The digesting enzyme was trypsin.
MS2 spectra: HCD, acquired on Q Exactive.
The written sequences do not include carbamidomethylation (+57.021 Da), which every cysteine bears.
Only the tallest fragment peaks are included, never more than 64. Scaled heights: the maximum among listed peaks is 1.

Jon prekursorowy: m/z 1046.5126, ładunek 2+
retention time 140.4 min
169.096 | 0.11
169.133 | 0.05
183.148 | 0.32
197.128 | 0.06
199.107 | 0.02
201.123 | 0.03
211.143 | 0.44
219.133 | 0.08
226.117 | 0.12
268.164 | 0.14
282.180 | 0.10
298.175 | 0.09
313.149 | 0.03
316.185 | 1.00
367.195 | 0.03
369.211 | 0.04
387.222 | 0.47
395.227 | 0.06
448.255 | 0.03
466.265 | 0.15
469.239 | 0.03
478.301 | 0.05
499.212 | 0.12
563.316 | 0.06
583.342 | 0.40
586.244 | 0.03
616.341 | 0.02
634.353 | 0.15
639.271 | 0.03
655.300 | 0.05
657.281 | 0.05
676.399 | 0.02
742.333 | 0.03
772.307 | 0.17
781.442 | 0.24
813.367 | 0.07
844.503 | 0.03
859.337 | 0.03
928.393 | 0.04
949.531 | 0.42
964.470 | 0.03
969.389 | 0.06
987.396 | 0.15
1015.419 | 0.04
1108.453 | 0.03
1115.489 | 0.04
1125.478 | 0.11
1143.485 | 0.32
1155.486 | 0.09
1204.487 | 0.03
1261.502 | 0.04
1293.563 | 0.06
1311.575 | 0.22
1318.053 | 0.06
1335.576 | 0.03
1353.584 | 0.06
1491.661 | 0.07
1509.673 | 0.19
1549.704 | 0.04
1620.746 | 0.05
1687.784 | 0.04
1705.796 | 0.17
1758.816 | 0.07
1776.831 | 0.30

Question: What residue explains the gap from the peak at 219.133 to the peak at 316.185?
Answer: Taking the difference yields 97.052, in agreement with proline (P), residue mass 97.053.

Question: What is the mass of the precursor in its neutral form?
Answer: The neutral mass is 2091.011 Da, from (m/z − 1.00728) × 2.

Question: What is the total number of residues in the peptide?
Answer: It has 22 residues.

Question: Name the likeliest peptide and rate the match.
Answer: GVPQSGESADSQPAPTPVAPLS
ID confidence: 0.99

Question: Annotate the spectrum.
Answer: 169.096 [PA internal]; 169.133 [VP-CO internal]; 183.148 [PL-CO internal]; 197.128 [VP internal]; 199.107 [PT internal]; 201.123 [y2-H2O]; 211.143 [PL internal]; 219.133 [y2]; 226.117 [PQ internal]; 268.164 [PVA internal]; 282.180 [APL internal]; 298.175 [y3-H2O]; 313.149 [PQS internal]; 316.185 [y3]; 367.195 [PAPT internal]; 369.211 [y4-H2O]; 387.222 [y4]; 395.227 [PTPV internal]; 466.265 [PTPVA internal]; 469.239 [b5]; 478.301 [PVAPL internal]; 499.212 [PQSGE internal]; 563.316 [PAPTPV internal]; 583.342 [y6]; 586.244 [PQSGES internal]; 655.300 [b7]; 742.333 [b8]; 781.442 [y8]; 813.367 [b9]; 928.393 [b10]; 949.531 [y10]; 1015.419 [b11]; 1115.489 [a12]; 1125.478 [b12-H2O]; 1143.485 [b12]; 1293.563 [b14-H2O]; 1311.575 [b14]; 1491.661 [b16-H2O]; 1509.673 [b16]; 1687.784 [b18-H2O]; 1705.796 [b18]; 1758.816 [b19-H2O]; 1776.831 [b19]

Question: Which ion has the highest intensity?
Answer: Peak at m/z 316.185, assigned y3: the last 3 residues (PLS), charge 1+.

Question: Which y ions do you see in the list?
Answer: y2, y3, y4, y6, y8 and y10.

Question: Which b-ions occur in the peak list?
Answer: b5, b7, b8, b9, b10, b11, b12, b14, b16, b18 and b19.